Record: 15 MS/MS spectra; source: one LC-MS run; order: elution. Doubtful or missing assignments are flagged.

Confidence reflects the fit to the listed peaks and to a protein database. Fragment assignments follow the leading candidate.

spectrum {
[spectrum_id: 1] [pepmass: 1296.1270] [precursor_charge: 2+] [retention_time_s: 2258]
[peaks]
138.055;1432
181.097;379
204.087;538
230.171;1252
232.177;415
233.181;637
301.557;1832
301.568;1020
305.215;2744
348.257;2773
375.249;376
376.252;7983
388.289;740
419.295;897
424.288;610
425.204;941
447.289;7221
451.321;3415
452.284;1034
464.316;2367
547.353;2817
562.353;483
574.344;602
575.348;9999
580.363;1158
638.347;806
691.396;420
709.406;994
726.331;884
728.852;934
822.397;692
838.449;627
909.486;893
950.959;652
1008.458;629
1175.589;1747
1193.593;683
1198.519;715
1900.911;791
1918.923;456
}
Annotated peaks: 451.321: y1 +K[+304.2071], 580.363: y2 +E, 709.406: y3 +E, 838.449: y4 +E, 909.486: y5 +A, 376.252: b1 +[+304.2071]-A, 447.289: b2 +A, 575.348: b3 +Q, 562.353: y2-H2O, 691.396: y3-H2O, 1193.593: y8-H3PO4, 1918.923: y15-H3PO4, 348.257: a1, 419.295: a2, 547.353: a3, 425.204: internal-PPTE, 305.215: cleaved tag
Proposed sequence: [+304.2071]-AAQPPTETAES[+79.9663]SQAEEEK[+304.2071] [45%]; [+304.2071]-AAQPPTETAESS[+79.9663]QAEEEK[+304.2071] [35%]; [+304.2071]-AAQPPT[+79.9663]ETAESSQAEEEK[+304.2071] [10%]
Positional isomers that this scan does not fully resolve.

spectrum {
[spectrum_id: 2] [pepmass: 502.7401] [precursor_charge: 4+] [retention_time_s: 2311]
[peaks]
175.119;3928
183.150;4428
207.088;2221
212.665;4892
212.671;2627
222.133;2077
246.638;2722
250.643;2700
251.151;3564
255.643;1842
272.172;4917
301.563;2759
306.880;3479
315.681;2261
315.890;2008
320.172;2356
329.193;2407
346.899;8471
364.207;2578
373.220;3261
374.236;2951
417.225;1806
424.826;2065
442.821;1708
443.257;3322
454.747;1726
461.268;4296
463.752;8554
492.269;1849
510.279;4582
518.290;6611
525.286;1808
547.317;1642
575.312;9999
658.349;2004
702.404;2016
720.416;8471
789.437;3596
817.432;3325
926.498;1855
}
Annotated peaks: 175.119: y1 +R, 272.172: y2 +P, 373.220: y3 +T, 510.279: y4 +H, 255.643: y4(2+), 720.416: y6 +PL, 492.269: y4-H2O, 246.638: y4-H2O(2+), 702.404: y6-H2O, 789.437: y7-H3PO4, 926.498: y8-H3PO4, 463.752: y8-H3PO4(2+), 461.268: b2-H3PO4, 518.290: b3-H3PO4, 575.312: b4-H3PO4, 251.151: internal-LH
Proposed sequence: [+304.2071]-SS[+79.9663]GGTPLHS[+79.9663]PLHTPR [50%]; [+304.2071]-S[+79.9663]SGGTPLHS[+79.9663]PLHTPR [45%]
Positional isomers that this scan does not fully resolve.

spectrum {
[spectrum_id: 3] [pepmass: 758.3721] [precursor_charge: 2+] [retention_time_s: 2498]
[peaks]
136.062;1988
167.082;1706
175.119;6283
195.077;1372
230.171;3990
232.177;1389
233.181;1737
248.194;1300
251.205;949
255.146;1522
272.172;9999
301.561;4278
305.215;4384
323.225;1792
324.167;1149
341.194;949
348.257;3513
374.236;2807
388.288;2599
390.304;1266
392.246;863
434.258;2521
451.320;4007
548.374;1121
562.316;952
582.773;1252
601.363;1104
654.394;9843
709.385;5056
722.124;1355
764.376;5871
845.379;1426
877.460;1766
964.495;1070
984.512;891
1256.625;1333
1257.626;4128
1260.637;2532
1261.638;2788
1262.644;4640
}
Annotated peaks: 175.119: y1 +R, 272.172: y2 +P, 434.258: b1 +[+304.2071]-E, 562.316: b2 +Q, 764.376: b4 +SD, 877.460: b5 +I, 964.495: b6 +S, 255.146: y2-NH3, 341.194: y3-H3PO4, 654.394: y6-H3PO4, 984.512: y9-H3PO4, 709.385: parent-H3PO4(2+), 305.215: cleaved tag
Proposed sequence: [+304.2071]-EQSDISIS[+79.9663]PR [99%]
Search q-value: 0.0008 | Order not fixed by the main ion series: S3-D4, I7-S8

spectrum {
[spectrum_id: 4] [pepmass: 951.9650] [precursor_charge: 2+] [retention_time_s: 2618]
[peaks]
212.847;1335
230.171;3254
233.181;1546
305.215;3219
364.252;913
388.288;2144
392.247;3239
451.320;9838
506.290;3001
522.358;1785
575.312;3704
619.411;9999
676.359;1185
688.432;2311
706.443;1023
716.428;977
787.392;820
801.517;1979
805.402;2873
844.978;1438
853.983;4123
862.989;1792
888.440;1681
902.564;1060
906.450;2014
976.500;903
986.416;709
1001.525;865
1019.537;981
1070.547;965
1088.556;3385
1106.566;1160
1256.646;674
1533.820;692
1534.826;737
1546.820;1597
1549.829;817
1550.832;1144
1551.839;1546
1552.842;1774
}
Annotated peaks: 451.320: y1 +K[+304.2071], 522.358: y2 +A, 619.411: y3 +P, 392.247: b1 +[+304.2071]-S, 506.290: b2 +N, 688.432: y4-H3PO4, 801.517: y5-H3PO4, 902.564: y6-H3PO4, 575.312: b3-H3PO4, 676.359: b4-H3PO4, 805.402: b5-H3PO4, 906.450: b6-H3PO4, 986.416: b6-H2O, 1019.537: b7-H3PO4, 364.252: a1, 305.215: cleaved tag
Proposed sequence: [+304.2071]-SNS[+79.9663]TETLS[+79.9663]PAK[+304.2071] [90%]; [+304.2071]-SNST[+79.9663]ETLS[+79.9663]PAK[+304.2071] [5%]
Positional isomers that this scan does not fully resolve.
Order not fixed by the main ion series: S3-S8

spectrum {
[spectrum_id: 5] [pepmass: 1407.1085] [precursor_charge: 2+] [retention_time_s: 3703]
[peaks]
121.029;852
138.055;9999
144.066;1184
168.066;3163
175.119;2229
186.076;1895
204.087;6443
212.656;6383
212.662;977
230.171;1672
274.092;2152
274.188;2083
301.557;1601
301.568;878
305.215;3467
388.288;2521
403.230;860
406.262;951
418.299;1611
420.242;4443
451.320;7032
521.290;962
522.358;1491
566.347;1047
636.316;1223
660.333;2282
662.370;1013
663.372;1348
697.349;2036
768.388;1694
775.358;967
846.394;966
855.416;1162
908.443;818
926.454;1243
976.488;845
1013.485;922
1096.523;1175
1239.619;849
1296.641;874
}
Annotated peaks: 451.320: y1 +K[+304.2071], 566.347: y2 +D, 420.242: b1 +[+304.2071]-D, 697.349: b3 +YN, 768.388: b4 +A, 855.416: b5 +S, 926.454: b6 +A, 1013.485: b7 +S, 908.443: b6-H2O, 1096.523: b8-H2O, 1296.641: b10-H3PO4, 305.215: cleaved tag
Proposed sequence: [+304.2071]-DYNASASTIS[+79.9663]PPSS[+79.9663]M[+15.9949]EEDK[+304.2071] [35%]; [+304.2071]-DYNASASTIS[+79.9663]PPS[+79.9663]SM[+15.9949]EEDK[+304.2071] [30%]; [+304.2071]-DYNASAST[+79.9663]ISPPSS[+79.9663]M[+15.9949]EEDK[+304.2071] [15%]; [+304.2071]-DYNASAST[+79.9663]ISPPS[+79.9663]SM[+15.9949]EEDK[+304.2071] [10%]
Positional isomers that this scan does not fully resolve.

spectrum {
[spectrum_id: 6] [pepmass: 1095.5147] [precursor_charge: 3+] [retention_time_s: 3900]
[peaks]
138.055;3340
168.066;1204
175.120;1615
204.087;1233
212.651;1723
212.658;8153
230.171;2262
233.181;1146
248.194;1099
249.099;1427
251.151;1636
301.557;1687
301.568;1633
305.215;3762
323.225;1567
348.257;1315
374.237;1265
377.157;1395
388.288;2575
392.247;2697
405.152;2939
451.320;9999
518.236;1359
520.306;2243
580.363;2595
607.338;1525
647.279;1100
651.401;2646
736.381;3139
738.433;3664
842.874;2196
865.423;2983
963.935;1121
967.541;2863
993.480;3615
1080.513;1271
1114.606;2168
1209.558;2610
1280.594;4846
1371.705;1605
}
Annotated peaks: 451.320: y1 +K[+304.2071], 580.363: y2 +E, 651.401: y3 +A, 738.433: y4 +S, 967.541: y6 +TQ, 1114.606: y7 +F, 1371.705: y9 +EQ, 392.247: b1 +[+304.2071]-S, 520.306: b2 +Q, 607.338: b3 +S, 736.381: b4 +E, 865.423: b5 +E, 993.480: b6 +Q, 1080.513: b7 +S, 1209.558: b8 +E, 1280.594: b9 +A, 251.151: internal-HL, 305.215: cleaved tag
Proposed sequence: [+304.2071]-SQSEEQSEASS[+79.9663]EHLEQFTQSAEK[+304.2071] [80%]; [+304.2071]-SQSEEQSEAS[+79.9663]SEHLEQFTQSAEK[+304.2071] [20%]
Positional isomers that this scan does not fully resolve.

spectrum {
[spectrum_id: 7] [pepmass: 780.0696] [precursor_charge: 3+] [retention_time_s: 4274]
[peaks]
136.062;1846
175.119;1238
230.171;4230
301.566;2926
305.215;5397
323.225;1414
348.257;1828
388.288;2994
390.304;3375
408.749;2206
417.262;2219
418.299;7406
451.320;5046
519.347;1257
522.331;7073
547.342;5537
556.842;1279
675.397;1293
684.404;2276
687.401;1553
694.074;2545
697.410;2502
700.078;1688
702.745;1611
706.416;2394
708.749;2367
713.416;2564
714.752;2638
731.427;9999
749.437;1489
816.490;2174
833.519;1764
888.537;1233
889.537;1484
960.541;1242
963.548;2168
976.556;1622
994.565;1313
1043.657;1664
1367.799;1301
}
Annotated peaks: 451.320: y1 +K[+304.2071], 833.519: y4 +PER, 417.262: y4(2+), 1043.657: y6 +PL, 522.331: y6(2+), 418.299: b1 +[+304.2071]-L, 547.342: b2 +E, 816.490: y4-NH3, 408.749: y4-NH3(2+), 556.842: y7-H3PO4(2+), 706.416: y10-H3PO4(2+), 731.427: b4-H3PO4, 390.304: a1, 519.347: a2, 305.215: cleaved tag
Proposed sequence: [+304.2071]-LETT[+79.9663]PTTS[+79.9663]PLPERK[+304.2071] [70%]; [+304.2071]-LETTPTT[+79.9663]S[+79.9663]PLPERK[+304.2071] [15%]; [+304.2071]-LETTPT[+79.9663]TS[+79.9663]PLPERK[+304.2071] [10%]
Positional isomers that this scan does not fully resolve.

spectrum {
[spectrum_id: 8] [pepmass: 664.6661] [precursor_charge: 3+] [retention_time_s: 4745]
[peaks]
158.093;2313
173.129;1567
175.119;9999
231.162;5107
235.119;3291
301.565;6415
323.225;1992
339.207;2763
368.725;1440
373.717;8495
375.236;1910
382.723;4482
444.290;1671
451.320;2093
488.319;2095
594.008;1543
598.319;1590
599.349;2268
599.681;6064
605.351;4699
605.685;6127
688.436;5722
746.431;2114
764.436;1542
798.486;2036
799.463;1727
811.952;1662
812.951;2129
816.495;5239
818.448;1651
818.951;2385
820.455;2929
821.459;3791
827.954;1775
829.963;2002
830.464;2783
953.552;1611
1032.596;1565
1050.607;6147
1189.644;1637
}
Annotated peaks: 175.119: y1 +R, 375.236: y3 +SI, 488.319: y4 +L, 688.436: y6 +SL, 816.495: y7 +Q, 953.552: y8 +H, 1050.607: y9 +P, 231.162: b1(2+) +[+304.2071]-R, 158.093: y1-NH3, 798.486: y7-H2O, 799.463: y7-NH3, 1032.596: y9-H2O, 339.207: b3-H3PO4(2+)
Proposed sequence: [+304.2071]-RFS[+79.9663]S[+79.9663]PHQSLLSIR [99%]
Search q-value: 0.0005 | Order not fixed by the main ion series: F2-S4, S8-L9, S11-I12

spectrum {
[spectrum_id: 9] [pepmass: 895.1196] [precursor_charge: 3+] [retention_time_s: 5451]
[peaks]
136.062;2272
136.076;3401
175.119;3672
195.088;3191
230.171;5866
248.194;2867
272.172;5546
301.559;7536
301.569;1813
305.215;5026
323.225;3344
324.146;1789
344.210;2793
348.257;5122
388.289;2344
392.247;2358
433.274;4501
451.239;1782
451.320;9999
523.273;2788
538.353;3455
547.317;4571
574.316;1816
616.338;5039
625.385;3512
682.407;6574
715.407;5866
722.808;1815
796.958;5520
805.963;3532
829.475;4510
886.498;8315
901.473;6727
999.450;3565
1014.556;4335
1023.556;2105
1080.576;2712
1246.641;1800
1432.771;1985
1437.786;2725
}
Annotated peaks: 451.320: y1 +K[+304.2071], 538.353: y2 +S, 625.385: y3 +S, 682.407: y4 +G, 829.475: y5 +F, 886.498: y6 +G, 1023.556: y7 +H, 1080.576: y8 +G, 433.274: b1 +[+304.2071]-Q, 547.317: b2 +N, 999.450: b6, 616.338: b3-H3PO4, 715.407: b4-H3PO4, 901.473: b6-H3PO4, 1014.556: b7-H3PO4, 195.088: internal-GH, 136.076: immonium Y, 305.215: cleaved tag
Proposed sequence: [+304.2071]-QNS[+79.9663]VGEIYSLQGHGFGSSK[+304.2071] [99%]
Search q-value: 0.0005 | Order not fixed by the main ion series: S3-E6, I7-Q11

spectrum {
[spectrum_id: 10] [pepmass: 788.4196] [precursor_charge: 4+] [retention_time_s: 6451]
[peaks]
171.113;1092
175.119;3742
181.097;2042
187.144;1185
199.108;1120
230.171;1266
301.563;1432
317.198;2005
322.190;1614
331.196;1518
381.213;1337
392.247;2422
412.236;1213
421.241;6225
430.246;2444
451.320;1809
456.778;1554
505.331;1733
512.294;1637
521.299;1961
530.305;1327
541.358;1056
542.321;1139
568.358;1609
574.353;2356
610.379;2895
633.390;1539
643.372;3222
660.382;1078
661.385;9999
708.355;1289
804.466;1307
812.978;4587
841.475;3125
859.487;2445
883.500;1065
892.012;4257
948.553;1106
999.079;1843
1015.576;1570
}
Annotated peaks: 175.119: y1 +R, 541.358: y4 +PIR, 708.355: y5 +S[+79.9663], 392.247: b1 +[+304.2071]-S, 505.331: b2 +L, 610.379: y5-H3PO4, 812.978: y12-H3PO4(2+), 892.012: y14-H3PO4(2+), 948.553: y15-H3PO4(2+), 999.079: y16-H3PO4(2+), 574.353: b3-H3PO4, 661.385: b4-H3PO4, 859.487: b6-H3PO4, 171.113: internal-PT-CO, 181.097: internal-PT-H2O, 199.108: internal-PT
Proposed sequence: [+304.2071]-SLS[+79.9663]SPTVTLSAPLEGAK[+304.2071]DS[+79.9663]PIRR [55%]; [+304.2071]-SLSS[+79.9663]PTVTLSAPLEGAK[+304.2071]DS[+79.9663]PIRR [45%]
Positional isomers that this scan does not fully resolve.

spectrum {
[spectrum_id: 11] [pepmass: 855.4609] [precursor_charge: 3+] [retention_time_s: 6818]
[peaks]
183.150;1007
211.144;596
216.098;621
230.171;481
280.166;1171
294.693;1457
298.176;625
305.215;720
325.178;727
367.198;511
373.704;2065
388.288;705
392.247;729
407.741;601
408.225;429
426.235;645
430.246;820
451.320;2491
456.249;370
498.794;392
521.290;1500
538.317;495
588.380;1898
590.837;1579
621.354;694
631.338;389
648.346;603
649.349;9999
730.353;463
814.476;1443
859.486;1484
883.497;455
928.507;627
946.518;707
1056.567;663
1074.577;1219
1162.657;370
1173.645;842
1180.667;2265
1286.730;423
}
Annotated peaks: 451.320: y1 +K[+304.2071], 588.380: y2 +H, 294.693: y2(2+), 814.476: y4 +PE, 407.741: y4(2+), 392.247: b1 +[+304.2071]-S, 521.290: b2 +E, 649.349: b3 +Q, 859.486: b5 +PL, 946.518: b6 +S, 1074.577: b7 +Q, 1173.645: b8 +V, 1286.730: b9 +L, 883.497: y5-H3PO4, 498.794: y6-H3PO4(2+), 1180.667: y8-H3PO4, 590.837: y8-H3PO4(2+), 631.338: b3-H2O, 928.507: b6-H2O, 1056.567: b7-H2O, 621.354: a3, 183.150: internal-PL-CO, 211.144: internal-PL, 216.098: internal-SQ, 280.166: internal-PLS-H2O, 298.176: internal-PLS, 426.235: internal-QPLS, 305.215: cleaved tag
Proposed sequence: [+304.2071]-SEQPLSQVLPSLS[+79.9663]PEHK[+304.2071] [95%]
Order not fixed by the main ion series: P4-L5, P10-S13, P14-E15

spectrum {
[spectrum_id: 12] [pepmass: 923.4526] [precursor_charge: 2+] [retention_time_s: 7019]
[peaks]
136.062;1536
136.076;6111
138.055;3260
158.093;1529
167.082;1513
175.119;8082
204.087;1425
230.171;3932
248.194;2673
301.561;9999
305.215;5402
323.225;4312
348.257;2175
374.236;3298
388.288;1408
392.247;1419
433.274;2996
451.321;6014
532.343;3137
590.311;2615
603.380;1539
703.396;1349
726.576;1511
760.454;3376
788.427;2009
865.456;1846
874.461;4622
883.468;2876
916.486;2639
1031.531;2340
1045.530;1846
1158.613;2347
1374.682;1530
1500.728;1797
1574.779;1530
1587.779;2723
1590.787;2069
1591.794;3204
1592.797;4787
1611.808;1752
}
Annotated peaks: 175.119: y1 +R, 788.427: y7, 916.486: y8 +Q, 1045.530: y9 +E, 1158.613: y10 +I, 1374.682: y12 +SE, 158.093: y1-NH3, 590.311: b3-H3PO4, 703.396: b4-H3PO4, 1031.531: b7-H3PO4, 874.461: parent-H3PO4(2+), 305.215: cleaved tag
Proposed sequence: [+304.2071]-S[+79.9663]SEIEQAVQSLDR [85%]; [+304.2071]-SS[+79.9663]EIEQAVQSLDR [15%]
Positional isomers that this scan does not fully resolve.
Order not fixed by the main ion series: S2-E3, A7-D12

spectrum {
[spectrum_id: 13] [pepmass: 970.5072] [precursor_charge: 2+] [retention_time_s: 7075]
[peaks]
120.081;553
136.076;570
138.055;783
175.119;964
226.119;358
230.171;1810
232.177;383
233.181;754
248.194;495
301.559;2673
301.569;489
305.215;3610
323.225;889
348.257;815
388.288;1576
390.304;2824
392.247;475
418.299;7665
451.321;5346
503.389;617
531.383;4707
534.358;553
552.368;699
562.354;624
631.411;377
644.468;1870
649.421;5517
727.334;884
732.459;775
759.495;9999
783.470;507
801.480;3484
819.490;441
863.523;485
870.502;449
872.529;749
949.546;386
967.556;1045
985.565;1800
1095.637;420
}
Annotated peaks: 451.321: y1 +K[+304.2071], 552.368: y2 +T, 649.421: y3 +P, 418.299: b1 +[+304.2071]-L, 531.383: b2 +L, 644.468: b3 +L, 759.495: b4 +D, 534.358: y2-H2O, 631.411: y3-H2O, 732.459: y4-H3PO4, 819.490: y5-H3PO4, 390.304: a1, 503.389: a2, 305.215: cleaved tag
Proposed sequence: [+304.2071]-LLLDPS[+79.9663]ST[+79.9663]PTK[+304.2071] [90%]; [+304.2071]-LLLDPS[+79.9663]S[+79.9663]TPTK[+304.2071] [5%]
Positional isomers that this scan does not fully resolve.
Order not fixed by the main ion series: P5-T8

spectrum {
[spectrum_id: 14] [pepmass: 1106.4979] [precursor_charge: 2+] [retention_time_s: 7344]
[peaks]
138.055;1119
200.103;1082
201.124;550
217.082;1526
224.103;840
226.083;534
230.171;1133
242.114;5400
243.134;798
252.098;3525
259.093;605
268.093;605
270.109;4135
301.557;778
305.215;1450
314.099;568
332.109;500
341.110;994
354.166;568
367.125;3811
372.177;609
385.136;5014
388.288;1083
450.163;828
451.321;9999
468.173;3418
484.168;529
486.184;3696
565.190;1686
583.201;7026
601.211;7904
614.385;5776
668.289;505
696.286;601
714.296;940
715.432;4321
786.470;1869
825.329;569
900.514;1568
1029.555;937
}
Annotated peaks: 451.321: y1 +K[+304.2071], 614.385: y2 +Y, 715.432: y3 +T, 786.470: y4 +A, 900.514: y5 +N, 1029.555: y6 +E, 270.109: b3-H3PO4, 385.136: b4-H3PO4, 486.184: b5-H3PO4, 601.211: b6-H3PO4, 714.296: b7-H3PO4, 217.082: internal-TD, 243.134: internal-IE, 259.093: internal-EE, 314.099: internal-DTD-H2O, 332.109: internal-DTD, 354.166: internal-IEE-H2O, 372.177: internal-IEE, 305.215: cleaved tag
Proposed sequence: [+42.0106]-GS[+79.9663]TDTDIEELENATYK[+304.2071] [40%]; [+42.0106]-GST[+79.9663]DTDIEELENATYK[+304.2071] [40%]; [+42.0106]-GSTDT[+79.9663]DIEELENATYK[+304.2071] [15%]
Positional isomers that this scan does not fully resolve.

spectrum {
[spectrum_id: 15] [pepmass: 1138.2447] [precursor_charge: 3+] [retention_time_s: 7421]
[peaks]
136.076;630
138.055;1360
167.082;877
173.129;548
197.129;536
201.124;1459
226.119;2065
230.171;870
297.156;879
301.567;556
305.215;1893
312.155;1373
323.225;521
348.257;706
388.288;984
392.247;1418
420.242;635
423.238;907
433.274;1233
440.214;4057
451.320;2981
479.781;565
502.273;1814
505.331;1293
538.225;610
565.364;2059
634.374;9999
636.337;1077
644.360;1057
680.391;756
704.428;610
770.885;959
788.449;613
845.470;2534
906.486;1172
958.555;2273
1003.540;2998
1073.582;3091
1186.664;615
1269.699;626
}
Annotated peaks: 451.320: y1 +K[+304.2071], 565.364: y2 +N, 680.391: y3 +D, 906.486: y5 +PE, 1003.540: y6 +P, 502.273: y6(2+), 392.247: b1 +[+304.2071]-S, 505.331: b2 +I, 634.374: b3 +E, 788.449: b5 +PG, 845.470: b6 +G, 958.555: b7 +I, 1073.582: b8 +D, 1186.664: b9 +I, 770.885: y12-H3PO4(2+), 1269.699: b10-H2O, 173.129: internal-LS-CO, 201.124: internal-LS, 226.119: internal-PQ, 297.156: internal-PQA, 440.214: internal-PGGID, 305.215: cleaved tag
Proposed sequence: [+304.2071]-SIEPGGIDITLSSSLPQAGDS[+79.9663]PPEDNK[+304.2071] [90%]
Order not fixed by the main ion series: P4-G5, T10-S21, P23-E24

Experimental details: The sample is from Mus musculus. Sample details: material: brain. The digest was prepared with trypsin. Fragment spectra were generated by HCD and measured on Q Exactive HF.